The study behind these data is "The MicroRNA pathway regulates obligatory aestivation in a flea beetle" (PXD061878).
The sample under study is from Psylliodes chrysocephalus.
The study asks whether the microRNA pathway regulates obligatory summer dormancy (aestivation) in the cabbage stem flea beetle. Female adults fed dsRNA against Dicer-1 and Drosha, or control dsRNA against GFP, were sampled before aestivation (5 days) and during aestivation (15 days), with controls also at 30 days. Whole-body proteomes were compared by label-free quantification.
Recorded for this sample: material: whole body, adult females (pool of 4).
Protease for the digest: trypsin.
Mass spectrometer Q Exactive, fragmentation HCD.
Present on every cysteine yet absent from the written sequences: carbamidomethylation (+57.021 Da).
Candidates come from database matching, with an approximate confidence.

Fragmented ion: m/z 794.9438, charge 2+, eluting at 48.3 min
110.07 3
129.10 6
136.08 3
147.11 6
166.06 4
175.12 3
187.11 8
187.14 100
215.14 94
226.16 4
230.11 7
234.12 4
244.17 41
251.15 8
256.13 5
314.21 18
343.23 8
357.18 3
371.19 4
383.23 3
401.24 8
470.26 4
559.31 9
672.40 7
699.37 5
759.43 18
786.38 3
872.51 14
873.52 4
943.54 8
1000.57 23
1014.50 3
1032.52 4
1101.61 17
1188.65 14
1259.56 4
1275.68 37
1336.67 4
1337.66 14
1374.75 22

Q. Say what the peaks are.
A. y1+ +K 147.11, y2+ +P 244.17, y3+ +V 343.23, y5+ +SE 559.31, y6+ +L 672.40, y7+ +S 759.43, y8+ +L 872.51, y9+ +A 943.54, y10+ +G 1000.57, y11+ +T 1101.61, y12+ +S 1188.65, y13+ +S 1275.68, y14+ +V 1374.75, b2+ +TI 215.14, b3+ +V 314.21, b4+ +S 401.24, y1-H2O+ 129.10, y2-H2O+ 226.16, b4-H2O+ 383.23, b5-H2O+ 470.26, b8-H2O+ 699.37, a2+ 187.14, internal VS 187.11, internal TGA 230.11

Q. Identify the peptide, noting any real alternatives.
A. TIVSSTGALSLSEVPK (confidence 99%)